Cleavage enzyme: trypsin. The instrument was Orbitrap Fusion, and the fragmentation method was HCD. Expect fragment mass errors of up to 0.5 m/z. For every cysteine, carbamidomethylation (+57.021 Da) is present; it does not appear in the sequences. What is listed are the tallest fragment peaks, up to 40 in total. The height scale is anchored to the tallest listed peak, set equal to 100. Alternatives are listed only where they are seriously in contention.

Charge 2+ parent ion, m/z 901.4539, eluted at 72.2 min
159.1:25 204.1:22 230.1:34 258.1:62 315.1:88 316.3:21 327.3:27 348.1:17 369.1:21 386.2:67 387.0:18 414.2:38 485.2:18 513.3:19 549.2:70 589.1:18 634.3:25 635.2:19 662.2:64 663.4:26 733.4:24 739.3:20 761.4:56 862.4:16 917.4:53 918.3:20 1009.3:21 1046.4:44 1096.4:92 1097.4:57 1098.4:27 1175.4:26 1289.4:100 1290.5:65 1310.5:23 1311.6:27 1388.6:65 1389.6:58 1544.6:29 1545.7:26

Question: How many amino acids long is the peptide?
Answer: A total of 17 residues.

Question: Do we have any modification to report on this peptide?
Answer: No reportable modification.

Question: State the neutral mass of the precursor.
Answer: Multiplying (m/z − 1.00728) by 2 gives a neutral mass of 1800.893 Da.

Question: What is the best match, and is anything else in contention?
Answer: WAGVVNEEGVVLSEEGK [almost certain]

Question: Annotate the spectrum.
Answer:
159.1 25 ?
204.1 22 y2
230.1 34 a2
258.1 62 b2
315.1 88 b3
316.3 21 ?
327.3 27 ?
348.1 17 ?
369.1 21 ?
386.2 67 a4
387.0 18 ?
414.2 38 b4
485.2 18 a5
513.3 19 b5
549.2 70 y5
589.1 18 ?
634.3 25 ?
635.2 19 ?
662.2 64 y6
663.4 26 ?
733.4 24 ?
739.3 20 b7-NH3
761.4 56 y7
862.4 16 ?
917.4 53 y9
918.3 20 y9 isotope
1009.3 21 ?
1046.4 44 y10
1096.4 92 ?
1097.4 57 ?
1098.4 27 ?
1175.4 26 y11
1289.4 100 y12
1290.5 65 y12 isotope
1310.5 23 ?
1311.6 27 ?
1388.6 65 y13
1389.6 58 y13 isotope
1544.6 29 y15
1545.7 26 y15 isotope

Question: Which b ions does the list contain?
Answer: b2, b3, b4 and b5.

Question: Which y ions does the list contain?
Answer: y2, y5, y6, y7, y9, y10, y11, y12, y13 and y15.